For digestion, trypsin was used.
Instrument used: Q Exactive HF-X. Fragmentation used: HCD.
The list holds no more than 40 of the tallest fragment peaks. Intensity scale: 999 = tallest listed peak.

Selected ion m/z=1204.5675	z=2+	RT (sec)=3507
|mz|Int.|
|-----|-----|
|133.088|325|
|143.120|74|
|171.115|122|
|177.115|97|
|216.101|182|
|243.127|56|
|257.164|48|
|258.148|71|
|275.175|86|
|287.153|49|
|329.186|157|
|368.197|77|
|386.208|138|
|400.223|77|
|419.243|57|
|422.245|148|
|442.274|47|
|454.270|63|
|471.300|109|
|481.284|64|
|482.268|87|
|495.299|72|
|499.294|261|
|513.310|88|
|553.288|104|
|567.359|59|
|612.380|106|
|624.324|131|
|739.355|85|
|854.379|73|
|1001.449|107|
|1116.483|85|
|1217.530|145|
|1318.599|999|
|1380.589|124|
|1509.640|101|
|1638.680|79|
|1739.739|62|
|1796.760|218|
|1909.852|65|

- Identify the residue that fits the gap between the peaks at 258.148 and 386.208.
  The gap equals 128.060 and corresponds to glutamine (Q), which has a residue mass of 128.059.

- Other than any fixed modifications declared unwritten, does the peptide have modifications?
  No modification to report.

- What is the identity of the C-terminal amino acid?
  It is lysine (K).

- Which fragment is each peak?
  a2 = 143.120, b2 = 171.115, internal SQ = 216.101, y2-H2O = 257.164, b3 = 258.148, y2 = 275.175, internal SQL = 329.186, b4-H2O = 368.197, b4 = 386.208, y3 = 422.245, internal SQLL = 442.274, a5 = 471.300, b5-H2O = 481.284, b5-NH3 = 482.268, b5 = 499.294, y4 = 553.288, b6 = 612.380, y5 = 624.324, y6 = 739.355, y7 = 854.379, y8 = 1001.449, y9 = 1116.483, y10 = 1217.530, y11 = 1380.589, y12 = 1509.640, y13 = 1638.680, y14 = 1739.739, y15 = 1796.760, y16 = 1909.852

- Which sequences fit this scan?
  AVSQLLGTEEYTDFDDAMFQK - near certain

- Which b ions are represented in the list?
  b2, b3, b4, b5 and b6.